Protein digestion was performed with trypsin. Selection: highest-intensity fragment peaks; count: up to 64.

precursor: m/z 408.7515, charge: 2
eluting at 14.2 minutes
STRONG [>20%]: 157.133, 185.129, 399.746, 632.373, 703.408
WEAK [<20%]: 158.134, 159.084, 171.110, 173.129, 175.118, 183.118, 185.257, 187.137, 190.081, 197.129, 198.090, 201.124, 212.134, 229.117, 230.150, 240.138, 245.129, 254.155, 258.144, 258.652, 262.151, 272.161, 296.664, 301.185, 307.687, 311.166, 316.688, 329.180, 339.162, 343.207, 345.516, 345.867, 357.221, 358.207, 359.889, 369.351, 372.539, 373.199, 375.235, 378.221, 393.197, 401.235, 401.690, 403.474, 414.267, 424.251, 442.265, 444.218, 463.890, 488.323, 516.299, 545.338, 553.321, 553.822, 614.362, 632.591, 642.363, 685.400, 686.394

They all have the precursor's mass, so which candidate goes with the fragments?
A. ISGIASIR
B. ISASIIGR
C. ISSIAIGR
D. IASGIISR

D, sequence IASGIISR. Compare the matched b and y ions: 6 for A, 5 for B, 4 for C and 12 for D.

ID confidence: 99%
Fragment assignments: [(157.133, "a2"), (158.134, "a2 isotope"), (173.129, "int IS-28"), (175.118, "y1"), (185.129, "b2"), (201.124, "int IS"), (245.129, "y2-17"), (254.155, "b3-18"), (258.144, "int SGI"), (262.151, "y2"), (272.161, "b3"), (301.185, "a4"), (307.687, "y6-18(2+)"), (311.166, "b4-18"), (316.688, "y6(2+)"), (329.180, "b4"), (343.207, "y7-18(2+)"), (357.221, "y3-18"), (358.207, "y3-17"), (375.235, "y3"), (399.746, "parent-18(2+)"), (424.251, "b5-18"), (442.265, "b5"), (488.323, "y4"), (545.338, "y5"), (614.362, "y6-18"), (632.373, "y6"), (685.400, "y7-18"), (686.394, "y7-17"), (703.408, "y7")]